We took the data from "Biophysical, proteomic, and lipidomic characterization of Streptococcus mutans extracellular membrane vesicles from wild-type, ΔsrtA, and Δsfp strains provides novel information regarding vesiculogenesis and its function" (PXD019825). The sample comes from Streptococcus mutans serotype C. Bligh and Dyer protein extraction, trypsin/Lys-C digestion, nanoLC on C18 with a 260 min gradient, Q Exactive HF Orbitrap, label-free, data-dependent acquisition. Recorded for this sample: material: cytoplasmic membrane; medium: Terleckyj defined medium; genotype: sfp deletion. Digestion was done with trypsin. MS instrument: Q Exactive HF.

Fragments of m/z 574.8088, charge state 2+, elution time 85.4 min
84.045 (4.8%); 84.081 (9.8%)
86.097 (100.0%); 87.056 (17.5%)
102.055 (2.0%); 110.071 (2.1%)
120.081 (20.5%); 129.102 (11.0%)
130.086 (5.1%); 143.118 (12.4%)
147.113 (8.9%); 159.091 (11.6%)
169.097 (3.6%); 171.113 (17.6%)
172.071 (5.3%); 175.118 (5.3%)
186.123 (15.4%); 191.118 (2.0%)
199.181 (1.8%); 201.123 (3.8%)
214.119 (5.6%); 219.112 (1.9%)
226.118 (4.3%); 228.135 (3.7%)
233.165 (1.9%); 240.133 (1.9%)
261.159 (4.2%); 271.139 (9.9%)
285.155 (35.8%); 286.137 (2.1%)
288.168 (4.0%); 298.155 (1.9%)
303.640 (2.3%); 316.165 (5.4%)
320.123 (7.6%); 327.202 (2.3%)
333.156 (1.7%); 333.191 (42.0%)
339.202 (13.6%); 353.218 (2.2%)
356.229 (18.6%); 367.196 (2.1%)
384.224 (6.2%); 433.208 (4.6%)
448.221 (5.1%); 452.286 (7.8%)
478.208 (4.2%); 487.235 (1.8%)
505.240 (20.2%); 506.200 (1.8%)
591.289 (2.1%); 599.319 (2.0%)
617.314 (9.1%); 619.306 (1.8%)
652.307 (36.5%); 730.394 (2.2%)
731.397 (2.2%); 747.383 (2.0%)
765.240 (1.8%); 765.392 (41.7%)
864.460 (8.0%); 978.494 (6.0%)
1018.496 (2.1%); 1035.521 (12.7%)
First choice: LGNVLFGDWK (0.99)
Modifications: none; Theoretical neutral mass: 1147.6026 Da; Precursor mass error: +0.4 ppm; Cleavages seen: 9 of 9; Source protein: 2,3,4,5-tetrahydropyridine-2,6-dicarboxylate N-acetyltransferase (dapH, Q8DVY7); Residues: 43-52; Taxon: Streptococcus mutans; Order not fixed by the main ion series: none
Peak annotations:
L/I immonium: 86.097
y_2: 333.191
y_6: 765.392
y_5: 652.307
b_3: 285.155
F immonium: 120.081
y_4: 505.240
a_4: 356.229
b_2: 171.113
N immonium: 87.056
internal NV-CO: 186.123
y_9: 1035.521
a_2: 143.118
W immonium: 159.091
y_1-H2O: 129.102
internal GNV: 271.139
K-NH3 immonium: 84.081
y_1: 147.113
y_7: 864.460
internal FGD: 320.123
b_4: 384.224
y_8: 978.494
internal NV: 214.119
y_2-NH3: 316.165
internal GN: 172.071
y_3: 448.221
y_1-NH3: 130.086
internal LFGD: 433.208
internal LF: 261.159
internal NVL: 327.202
b_4-NH3: 367.196
y_9-NH3: 1018.496
y_6-H2O: 747.383
internal LF-CO: 233.165
internal FGDW: 506.200